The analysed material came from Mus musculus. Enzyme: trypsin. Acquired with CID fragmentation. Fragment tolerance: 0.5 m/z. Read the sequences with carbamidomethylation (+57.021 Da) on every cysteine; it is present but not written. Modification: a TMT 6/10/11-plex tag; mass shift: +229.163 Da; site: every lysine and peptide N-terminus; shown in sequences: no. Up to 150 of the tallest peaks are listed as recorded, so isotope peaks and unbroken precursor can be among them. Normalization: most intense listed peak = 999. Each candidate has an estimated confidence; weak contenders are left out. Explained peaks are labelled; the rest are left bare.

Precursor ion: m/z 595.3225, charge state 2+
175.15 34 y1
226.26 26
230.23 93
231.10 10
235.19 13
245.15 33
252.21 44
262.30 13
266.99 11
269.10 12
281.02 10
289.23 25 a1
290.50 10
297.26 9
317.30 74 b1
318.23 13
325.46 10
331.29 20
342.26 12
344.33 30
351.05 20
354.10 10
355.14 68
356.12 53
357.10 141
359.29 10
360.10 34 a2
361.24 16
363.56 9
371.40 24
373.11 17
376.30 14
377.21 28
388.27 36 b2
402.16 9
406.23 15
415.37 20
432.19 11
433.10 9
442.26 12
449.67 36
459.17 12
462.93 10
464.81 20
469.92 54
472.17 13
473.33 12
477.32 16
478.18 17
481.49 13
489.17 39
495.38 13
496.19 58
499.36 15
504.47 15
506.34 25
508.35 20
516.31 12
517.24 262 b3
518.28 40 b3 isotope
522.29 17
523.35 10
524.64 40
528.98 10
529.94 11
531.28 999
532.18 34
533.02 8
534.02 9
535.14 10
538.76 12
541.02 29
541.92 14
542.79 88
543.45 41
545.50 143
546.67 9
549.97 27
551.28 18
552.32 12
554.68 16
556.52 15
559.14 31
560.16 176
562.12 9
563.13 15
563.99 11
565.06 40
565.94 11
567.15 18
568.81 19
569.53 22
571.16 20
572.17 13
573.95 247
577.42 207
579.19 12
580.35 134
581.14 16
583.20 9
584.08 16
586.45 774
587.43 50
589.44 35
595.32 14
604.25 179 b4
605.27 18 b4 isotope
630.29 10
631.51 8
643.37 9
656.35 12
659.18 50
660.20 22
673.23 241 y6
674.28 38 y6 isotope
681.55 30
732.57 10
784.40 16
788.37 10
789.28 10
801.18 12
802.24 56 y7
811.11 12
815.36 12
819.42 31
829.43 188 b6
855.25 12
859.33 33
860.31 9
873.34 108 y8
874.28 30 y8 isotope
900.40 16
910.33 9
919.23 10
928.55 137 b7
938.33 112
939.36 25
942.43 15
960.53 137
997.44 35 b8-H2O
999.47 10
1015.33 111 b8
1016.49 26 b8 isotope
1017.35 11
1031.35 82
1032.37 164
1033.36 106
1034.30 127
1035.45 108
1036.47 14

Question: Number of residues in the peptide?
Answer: Number of residues: 9.

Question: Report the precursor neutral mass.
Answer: Taking the proton mass 1.00728 off the m/z and then multiplying by 2 gives 1188.630 Da.

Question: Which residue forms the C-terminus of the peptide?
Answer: Arginine, symbol R.

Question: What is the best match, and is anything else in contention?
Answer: SAESPQVSR (99%)

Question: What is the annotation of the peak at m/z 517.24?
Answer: m/z 517.24 is due to b3, that is, the first 3 residues (SAE), charge 1+.